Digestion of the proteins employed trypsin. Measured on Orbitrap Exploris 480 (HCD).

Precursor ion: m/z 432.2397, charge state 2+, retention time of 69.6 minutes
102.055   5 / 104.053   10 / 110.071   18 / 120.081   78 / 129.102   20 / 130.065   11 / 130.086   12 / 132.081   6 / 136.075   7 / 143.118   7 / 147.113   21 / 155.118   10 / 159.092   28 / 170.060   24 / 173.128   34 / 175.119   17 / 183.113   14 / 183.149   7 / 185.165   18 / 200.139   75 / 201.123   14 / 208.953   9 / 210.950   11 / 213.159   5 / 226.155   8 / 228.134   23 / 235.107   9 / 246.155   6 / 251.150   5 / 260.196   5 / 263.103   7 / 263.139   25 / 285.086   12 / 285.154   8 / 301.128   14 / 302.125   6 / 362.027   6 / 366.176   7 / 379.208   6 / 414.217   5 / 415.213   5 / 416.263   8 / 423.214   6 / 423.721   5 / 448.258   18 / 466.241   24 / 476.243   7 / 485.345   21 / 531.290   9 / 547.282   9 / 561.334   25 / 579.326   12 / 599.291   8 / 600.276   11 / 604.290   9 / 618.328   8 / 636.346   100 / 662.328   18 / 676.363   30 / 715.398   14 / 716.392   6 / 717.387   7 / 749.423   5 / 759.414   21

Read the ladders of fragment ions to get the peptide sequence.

Precursor m/z 432.2397, charge 2+, neutral mass 862.465 Da.

The y ions, taken from the C-terminus, build up from water plus a proton (19.018):
y1 175.119: +156.101 = R
y3 379.208: +204.089 = possibly F + G (order not shown)
y4 466.241: +87.033 = S
y5 579.326: +113.085 = L/I
y6 636.346: +57.020 = G
y7 749.423: +113.077 = L/I
Interval from the last y ion to the full peptide (MH+): 114.05 = N

b series (read from the N-terminus; start 1.007, a proton):
b2 228.134: +227.127 = possibly A + R, or L/I + N, or Q + V (order not shown)
b3 285.154: +57.020 = G

Sequence with mass gaps: NLGLS<204.089>R. Leu and Ile weigh the same, so both are written L.

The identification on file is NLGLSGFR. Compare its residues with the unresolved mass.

GF weighs 204.090, for the gap of 204.089.
The whole peptide comes to 862.466 Da, against 862.465 measured.

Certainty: 99%
Fragment matches:
ion	m/z
y1	175.119
y3	379.208
y4	466.241
y5	579.326
y6	636.346
y7	749.423
b2	228.134
b3	285.154
y6-H2O	618.328
a2	200.139
parent-NH3^2+	423.721
F immonium	120.081